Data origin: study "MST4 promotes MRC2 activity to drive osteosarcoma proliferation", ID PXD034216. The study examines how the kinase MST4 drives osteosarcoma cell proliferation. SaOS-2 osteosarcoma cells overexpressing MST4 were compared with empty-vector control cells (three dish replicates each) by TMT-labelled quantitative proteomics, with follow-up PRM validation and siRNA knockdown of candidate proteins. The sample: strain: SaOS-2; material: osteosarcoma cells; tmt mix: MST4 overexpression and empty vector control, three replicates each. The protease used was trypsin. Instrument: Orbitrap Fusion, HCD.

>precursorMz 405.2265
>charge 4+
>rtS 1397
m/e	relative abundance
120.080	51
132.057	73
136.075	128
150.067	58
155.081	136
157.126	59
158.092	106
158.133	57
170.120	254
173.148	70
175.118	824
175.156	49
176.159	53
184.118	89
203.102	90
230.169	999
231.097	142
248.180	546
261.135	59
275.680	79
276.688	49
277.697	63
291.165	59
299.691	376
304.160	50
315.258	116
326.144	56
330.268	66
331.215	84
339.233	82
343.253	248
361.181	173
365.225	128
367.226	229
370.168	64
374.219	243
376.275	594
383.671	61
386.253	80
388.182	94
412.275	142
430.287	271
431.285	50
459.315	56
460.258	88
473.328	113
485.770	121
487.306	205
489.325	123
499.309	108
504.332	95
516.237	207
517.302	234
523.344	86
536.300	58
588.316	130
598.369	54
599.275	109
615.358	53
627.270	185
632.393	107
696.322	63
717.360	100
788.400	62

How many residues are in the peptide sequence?
12 residues.

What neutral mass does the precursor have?
1616.877 Da. Working: subtract the proton mass 1.00728 from the m/z, then multiply by 4.

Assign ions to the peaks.
y1 +K(+229.16)	376.275
y2 +Q	504.332
y4 +GA	632.393
y5^2 +P	365.225
b1 +(+229.16)-T	331.215
b2 +E	460.258
b4 +GA	588.316
b5 +E	717.360
b6 +A	788.400
y2-17	487.306
y4-17	615.358
intact tag	230.169

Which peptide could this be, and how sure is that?
(+229.16)-TEGAEATPGAQK(+229.16)
Confidence in the match: very strong

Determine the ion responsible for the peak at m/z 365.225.
m/z 365.225 is labelled y5^2, which refers to the last 5 residues (PGAQK), charge 2+.